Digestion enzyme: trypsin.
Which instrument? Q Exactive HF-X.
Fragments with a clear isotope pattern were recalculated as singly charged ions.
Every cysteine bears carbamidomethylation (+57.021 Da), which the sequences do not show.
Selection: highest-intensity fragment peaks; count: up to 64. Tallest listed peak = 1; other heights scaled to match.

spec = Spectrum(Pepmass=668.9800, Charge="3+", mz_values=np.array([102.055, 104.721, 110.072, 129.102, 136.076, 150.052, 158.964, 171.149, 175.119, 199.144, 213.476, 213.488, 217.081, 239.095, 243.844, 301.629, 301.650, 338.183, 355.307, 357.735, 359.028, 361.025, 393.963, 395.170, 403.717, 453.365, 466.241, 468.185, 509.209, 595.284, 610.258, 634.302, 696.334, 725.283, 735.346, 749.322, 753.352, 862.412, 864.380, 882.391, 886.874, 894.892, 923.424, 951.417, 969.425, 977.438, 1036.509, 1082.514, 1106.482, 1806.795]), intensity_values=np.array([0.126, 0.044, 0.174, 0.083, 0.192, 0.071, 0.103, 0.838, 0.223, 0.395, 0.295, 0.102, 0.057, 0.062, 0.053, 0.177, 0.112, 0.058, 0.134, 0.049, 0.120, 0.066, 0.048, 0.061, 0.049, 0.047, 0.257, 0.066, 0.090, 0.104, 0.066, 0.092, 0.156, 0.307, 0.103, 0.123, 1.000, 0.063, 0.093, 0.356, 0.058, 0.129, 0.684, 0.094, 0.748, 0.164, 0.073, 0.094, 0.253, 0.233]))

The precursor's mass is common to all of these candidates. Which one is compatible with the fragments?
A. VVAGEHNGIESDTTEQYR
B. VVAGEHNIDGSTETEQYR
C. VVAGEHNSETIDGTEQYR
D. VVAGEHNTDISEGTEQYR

D

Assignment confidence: near certain
Annotation: 102.055 E immonium, 110.072 H immonium, 136.076 Y immonium, 171.149 a2, 175.119 y1, 199.144 b2, 217.081 int(TD), 338.183 y2, 395.170 int(AGEH), 466.241 y3, 468.185 int(HNTD), 595.284 y4, 696.334 y5, 735.346 y6-H2O, 753.352 y6, 864.380 y7-H2O, 882.391 y7, 894.892 y16-H2O²⁺, 923.424 b9, 951.417 y8-H2O, 969.425 y8, 1036.509 b10, 1082.514 y9, 1806.795 y16